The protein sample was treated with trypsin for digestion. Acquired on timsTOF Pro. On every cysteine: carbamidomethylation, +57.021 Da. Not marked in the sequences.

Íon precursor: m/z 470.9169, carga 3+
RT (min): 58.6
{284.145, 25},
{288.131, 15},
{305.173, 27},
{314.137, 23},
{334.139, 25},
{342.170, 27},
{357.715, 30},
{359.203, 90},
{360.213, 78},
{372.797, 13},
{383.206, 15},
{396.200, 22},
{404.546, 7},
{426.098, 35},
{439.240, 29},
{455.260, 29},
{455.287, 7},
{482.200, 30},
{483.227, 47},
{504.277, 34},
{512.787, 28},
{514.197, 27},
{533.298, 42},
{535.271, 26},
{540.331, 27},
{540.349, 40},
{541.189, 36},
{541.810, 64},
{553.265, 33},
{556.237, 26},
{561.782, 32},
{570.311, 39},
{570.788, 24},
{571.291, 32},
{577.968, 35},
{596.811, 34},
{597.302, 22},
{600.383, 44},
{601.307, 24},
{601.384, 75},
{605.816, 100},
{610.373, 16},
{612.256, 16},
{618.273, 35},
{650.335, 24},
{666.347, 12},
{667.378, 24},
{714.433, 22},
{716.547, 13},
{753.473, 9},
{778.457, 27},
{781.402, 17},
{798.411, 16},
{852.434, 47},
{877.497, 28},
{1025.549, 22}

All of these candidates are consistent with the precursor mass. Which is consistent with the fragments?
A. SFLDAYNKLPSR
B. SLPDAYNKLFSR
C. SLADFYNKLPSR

Option C.

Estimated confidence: secure, 99%
Peak annotations: 605.816 y10(2+), 359.203 y3, 600.383 y5, 504.277 y8-17(2+), 596.811 y10-18(2+), 561.782 y9-17(2+), 357.715 y6(2+), 439.240 y7(2+), 455.260 y4-17, 877.497 y7, 512.787 y8(2+), 334.139 internal ADF, 597.302 y10-17(2+), 714.433 y6